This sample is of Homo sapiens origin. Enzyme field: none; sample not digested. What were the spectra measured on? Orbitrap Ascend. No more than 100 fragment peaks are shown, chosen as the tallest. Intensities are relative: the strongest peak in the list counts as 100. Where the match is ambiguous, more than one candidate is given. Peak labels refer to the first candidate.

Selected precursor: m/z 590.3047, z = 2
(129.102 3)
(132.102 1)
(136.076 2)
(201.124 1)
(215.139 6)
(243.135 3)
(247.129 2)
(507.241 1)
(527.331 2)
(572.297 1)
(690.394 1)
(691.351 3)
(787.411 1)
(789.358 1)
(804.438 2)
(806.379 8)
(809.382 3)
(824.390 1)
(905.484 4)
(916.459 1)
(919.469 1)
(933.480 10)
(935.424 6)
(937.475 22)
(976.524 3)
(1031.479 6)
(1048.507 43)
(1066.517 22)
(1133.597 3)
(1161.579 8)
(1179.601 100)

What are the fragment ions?
132.102 y1; 136.076 immonium Y; 215.139 a2; 243.135 b2; 247.129 y2; 527.331 b4; 690.394 b5; 787.411 b6-17; 804.438 b6; 809.382 y6; 905.484 a7; 916.459 b7-17; 919.469 y7-18; 933.480 b7; 937.475 y7; 1031.479 b8-17; 1048.507 b8; 1066.517 y8; 1179.601 prec

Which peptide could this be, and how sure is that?
#1 LEKRYNEDL - firm

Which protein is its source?
Proteasome subunit alpha type-2 (PSMA2, P25787), residues 174 to 182.